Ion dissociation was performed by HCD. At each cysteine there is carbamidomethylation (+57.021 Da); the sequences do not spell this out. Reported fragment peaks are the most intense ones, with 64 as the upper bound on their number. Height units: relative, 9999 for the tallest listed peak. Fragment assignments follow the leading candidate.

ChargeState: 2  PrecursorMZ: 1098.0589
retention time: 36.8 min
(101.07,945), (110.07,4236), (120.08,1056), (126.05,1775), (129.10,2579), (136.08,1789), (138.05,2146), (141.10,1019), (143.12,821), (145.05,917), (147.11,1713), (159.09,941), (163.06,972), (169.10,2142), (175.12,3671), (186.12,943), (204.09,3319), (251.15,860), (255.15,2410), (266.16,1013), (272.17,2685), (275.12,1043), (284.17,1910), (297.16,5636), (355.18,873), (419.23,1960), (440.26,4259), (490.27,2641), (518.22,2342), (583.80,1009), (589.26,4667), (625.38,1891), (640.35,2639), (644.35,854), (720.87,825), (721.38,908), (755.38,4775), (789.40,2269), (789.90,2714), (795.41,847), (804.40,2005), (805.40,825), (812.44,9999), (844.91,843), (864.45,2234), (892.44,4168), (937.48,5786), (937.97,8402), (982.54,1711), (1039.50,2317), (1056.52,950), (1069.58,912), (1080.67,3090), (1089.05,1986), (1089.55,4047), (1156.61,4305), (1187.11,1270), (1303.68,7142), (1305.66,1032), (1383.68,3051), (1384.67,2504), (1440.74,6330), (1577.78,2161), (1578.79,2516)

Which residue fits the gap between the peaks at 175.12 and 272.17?
The spacing of 97.05 matches proline (P), whose residue mass is 97.05.

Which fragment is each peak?
101.07 imm. Q, 110.07 imm. H, 120.08 imm. F, 141.10 int. PA-CO, 169.10 int. PA, 175.12 y1, 255.15 y2-NH3, 272.17 y2, 275.12 int. HH, 297.16 int. PAQ, 419.23 b4, 440.26 y4, 490.27 b5, 644.35 y6, 720.87 y14 2+, 721.38 y14 2+ 13C, 755.38 b7, 789.40 y15 2+, 789.90 y15 2+ 13C, 795.41 y8-NH3, 812.44 y8, 844.91 y16-NH3 2+, 864.45 a8, 892.44 b8, 937.48 y18 2+, 937.97 y18 2+ 13C, 982.54 y10, 1039.50 b9, 1069.58 y11, 1089.05 precursor-H2O 2+, 1089.55 precursor-NH3 2+, 1156.61 y12, 1303.68 y13, 1383.68 b13, 1440.74 y14, 1577.78 y15, 1578.79 y15 13C

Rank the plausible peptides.
[Gln->pyro-Glu]-QPIPAQHHFSSGIPAGFPAPR
ID confidence: high, 99%

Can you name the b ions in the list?
b4, b5, b7, b8, b9 and b13.

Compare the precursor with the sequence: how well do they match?
The deviation from the calculated m/z of 1098.0609 is -1.8 ppm.

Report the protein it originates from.
Tyrosine-protein phosphatase non-receptor type 23 (PTPN23, Q9H3S7), residues 930 to 950.

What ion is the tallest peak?
The peak at m/z 812.44 is y8: the last 8 residues (PAGFPAPR), charge 1+.